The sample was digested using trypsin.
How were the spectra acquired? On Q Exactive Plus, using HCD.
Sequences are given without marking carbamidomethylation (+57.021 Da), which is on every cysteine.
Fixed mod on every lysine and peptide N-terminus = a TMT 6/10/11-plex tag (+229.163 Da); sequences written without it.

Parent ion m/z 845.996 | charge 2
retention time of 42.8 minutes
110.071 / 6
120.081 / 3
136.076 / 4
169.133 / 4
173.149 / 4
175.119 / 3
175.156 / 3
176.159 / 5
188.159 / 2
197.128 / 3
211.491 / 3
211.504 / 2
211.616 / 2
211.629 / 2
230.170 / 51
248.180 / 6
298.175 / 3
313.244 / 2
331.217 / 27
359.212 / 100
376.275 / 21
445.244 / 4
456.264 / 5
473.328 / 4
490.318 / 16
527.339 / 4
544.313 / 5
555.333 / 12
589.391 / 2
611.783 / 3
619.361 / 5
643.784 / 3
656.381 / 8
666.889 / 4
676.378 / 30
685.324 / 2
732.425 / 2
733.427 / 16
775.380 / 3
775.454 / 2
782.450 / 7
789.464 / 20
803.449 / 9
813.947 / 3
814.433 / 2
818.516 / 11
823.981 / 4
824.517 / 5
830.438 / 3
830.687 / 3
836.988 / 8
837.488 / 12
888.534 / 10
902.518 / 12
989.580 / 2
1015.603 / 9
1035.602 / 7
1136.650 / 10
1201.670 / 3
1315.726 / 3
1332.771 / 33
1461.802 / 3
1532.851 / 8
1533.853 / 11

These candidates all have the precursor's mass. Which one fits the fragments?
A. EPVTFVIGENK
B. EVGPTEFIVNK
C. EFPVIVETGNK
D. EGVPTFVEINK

A
b and y ions matched to peaks: 18 for A, 8 for B, 8 for C and 7 for D.

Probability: 0.99
Labelled peaks: 376.275 -> y(1) | 490.318 -> y(2) | 619.361 -> y(3) | 676.378 -> y(4) | 789.464 -> y(5) | 888.534 -> y(6) | 1035.602 -> y(7) | 1136.650 -> y(8) | 1332.771 -> y(10) | 666.889 -> y(10)^2+ | 359.212 -> b(1) | 456.264 -> b(2) | 555.333 -> b(3) | 656.381 -> b(4) | 803.449 -> b(5) | 902.518 -> b(6) | 1015.603 -> b(7) | 1201.670 -> b(9) | 331.217 -> a(1) | 527.339 -> a(3) | 775.454 -> a(5) | 836.988 -> prec-H2O^2+ | 169.133 -> int PV-CO | 197.128 -> int PV | 298.175 -> int PVT | 445.244 -> int PVTF | 544.313 -> int PVTFV | 120.081 -> immonium F | 230.170 -> tag ion | 837.488 -> prec-H2O^2+ isotope